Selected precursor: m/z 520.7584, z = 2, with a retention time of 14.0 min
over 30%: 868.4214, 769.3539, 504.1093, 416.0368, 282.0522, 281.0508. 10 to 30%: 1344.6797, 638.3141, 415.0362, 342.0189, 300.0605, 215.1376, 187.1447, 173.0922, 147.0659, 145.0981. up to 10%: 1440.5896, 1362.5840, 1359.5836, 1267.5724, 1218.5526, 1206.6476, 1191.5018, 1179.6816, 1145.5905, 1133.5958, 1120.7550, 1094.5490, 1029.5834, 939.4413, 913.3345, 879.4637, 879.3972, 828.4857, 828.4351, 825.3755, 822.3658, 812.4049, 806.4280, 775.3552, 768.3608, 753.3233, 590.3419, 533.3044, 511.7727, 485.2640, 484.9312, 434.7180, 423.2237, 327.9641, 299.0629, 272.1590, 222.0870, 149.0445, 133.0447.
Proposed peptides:
- TAVMSQFEK (fairly high)
Mods: none | Elemental formula: C45H73N11O15S | Mass error: +1.4 ppm | Cleavages seen: 4 of 8 | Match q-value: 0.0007
Ion assignments: 423.22 [y3], 638.31 [y5], 769.35 [y6], 868.42 [y7], 434.72 [y7^2], 173.09 [b2], 272.16 [b3], 145.10 [a2]

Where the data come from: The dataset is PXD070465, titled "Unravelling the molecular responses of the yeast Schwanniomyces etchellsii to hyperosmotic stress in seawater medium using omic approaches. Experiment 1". Experimental condition: organism: Schwanniomyces etchellsii; strain: CECT 11406; material: yeast cells. Peptides were produced with trypsin as the protease. Tandem mass spectra were obtained on TripleTOF 6600+.